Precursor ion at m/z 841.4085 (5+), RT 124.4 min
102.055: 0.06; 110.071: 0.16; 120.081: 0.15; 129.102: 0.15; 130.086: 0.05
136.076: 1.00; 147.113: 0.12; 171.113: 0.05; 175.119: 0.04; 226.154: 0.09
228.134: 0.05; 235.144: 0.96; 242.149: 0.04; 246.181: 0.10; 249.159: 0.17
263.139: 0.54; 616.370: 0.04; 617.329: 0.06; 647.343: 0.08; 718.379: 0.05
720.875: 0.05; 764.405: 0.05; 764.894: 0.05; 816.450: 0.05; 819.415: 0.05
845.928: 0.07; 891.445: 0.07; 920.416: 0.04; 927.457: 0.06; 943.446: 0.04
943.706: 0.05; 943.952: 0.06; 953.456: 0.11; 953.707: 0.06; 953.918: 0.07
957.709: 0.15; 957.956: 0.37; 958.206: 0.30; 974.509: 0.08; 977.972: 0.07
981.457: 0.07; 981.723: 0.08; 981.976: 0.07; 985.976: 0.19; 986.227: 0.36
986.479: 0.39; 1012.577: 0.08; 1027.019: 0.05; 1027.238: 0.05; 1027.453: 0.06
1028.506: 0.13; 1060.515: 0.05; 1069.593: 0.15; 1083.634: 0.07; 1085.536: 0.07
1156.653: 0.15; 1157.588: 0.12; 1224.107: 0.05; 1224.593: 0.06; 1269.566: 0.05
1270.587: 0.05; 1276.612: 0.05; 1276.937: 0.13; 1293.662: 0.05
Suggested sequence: VYIGGEDYEKEFTPKDYLTTYYSFHSGPVAEQEIVK
Estimated probability: 0.90
Lower-ranked matches: nothing close
Formula: C195H280N42O62; Calculated mass: 4202.0048 Da; Error: +0.3 ppm; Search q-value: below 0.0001; Source protein: Indolethylamine N-methyltransferase (Inmt, P40936); Measured neutral mass: 4202.006 Da; Order not shown by the fragments: V1-Y2, G4-T13, P14-K15, D16-L18, H25-S26, P28-V29, A30-E31, Q32-I34
Identified fragments:
- Y immonium, 136.076
- a2, 235.144
- b2, 263.139
- H immonium, 110.071
- y1-H2O, 129.102
- y10, 1069.593
- F immonium, 120.081
- y18²⁺, 1028.506
- y33³⁺ M+1, 1276.937
- y20-H2O²⁺, 1157.588
- y1, 147.113
- y2, 246.181
- internal PK, 226.154
- y12²⁺, 647.343
- y9, 1012.577
- y17²⁺, 977.972
- y23³⁺, 891.445
- y15²⁺, 845.928
- internal PKDYL, 617.329
- y16²⁺, 927.457
- E immonium, 102.055
- y21²⁺, 1224.107
- y12, 1293.662
- y1-NH3, 130.086
- y7, 816.450
- internal IG, 171.113
- y14²⁺, 764.405
- y13²⁺, 720.875
- internal PKDYLT, 718.379
- y33³⁺, 1276.612
- internal IGG, 228.134
- y5, 616.370

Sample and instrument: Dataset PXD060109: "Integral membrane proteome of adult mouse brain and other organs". Material from Mus musculus was analysed. The sample: genotype: wild type; material: lung; extract: integral membrane fraction (carbonate-extracted); time: adult. The peptides come from proteins digested with trypsin.